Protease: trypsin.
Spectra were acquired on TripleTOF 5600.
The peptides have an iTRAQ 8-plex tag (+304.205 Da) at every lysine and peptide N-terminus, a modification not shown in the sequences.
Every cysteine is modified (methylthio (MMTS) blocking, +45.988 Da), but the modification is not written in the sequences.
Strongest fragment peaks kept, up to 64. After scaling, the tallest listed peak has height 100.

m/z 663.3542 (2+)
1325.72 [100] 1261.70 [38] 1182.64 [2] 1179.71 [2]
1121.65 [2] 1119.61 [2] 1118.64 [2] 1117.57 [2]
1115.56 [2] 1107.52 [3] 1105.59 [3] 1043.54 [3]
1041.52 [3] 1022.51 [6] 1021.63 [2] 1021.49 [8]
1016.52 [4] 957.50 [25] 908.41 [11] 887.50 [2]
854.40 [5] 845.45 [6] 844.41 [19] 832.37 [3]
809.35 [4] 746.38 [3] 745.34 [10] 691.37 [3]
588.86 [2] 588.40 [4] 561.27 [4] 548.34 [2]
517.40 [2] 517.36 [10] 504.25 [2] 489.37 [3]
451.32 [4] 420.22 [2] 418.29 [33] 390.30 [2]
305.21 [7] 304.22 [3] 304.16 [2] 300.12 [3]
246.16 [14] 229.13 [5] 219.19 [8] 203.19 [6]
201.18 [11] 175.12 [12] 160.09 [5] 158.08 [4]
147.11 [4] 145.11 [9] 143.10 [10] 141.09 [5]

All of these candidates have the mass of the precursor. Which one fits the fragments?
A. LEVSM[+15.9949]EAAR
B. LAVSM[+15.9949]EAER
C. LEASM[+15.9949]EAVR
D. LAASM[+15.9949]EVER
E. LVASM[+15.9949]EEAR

Selected: E, LVASM[+15.9949]EEAR. b and y ion matches: 4 for A, 6 for B, 3 for C, 4 for D and 8 for E.

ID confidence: 99%
Peak annotations:
| m/z | ion |
|---|---|
| 175.12 | y1 |
| 246.16 | y2 |
| 504.25 | y4 |
| 809.35 | y7 |
| 908.41 | y8 |
| 418.29 | b1 |
| 517.36 | b2 |
| 588.40 | b3 |
| 229.13 | y2-NH3 |
| 745.34 | y7-CH4SO |
| 844.41 | y8-CH4SO |
| 390.30 | a1 |
| 489.37 | a2 |
| 305.21 | tag ion |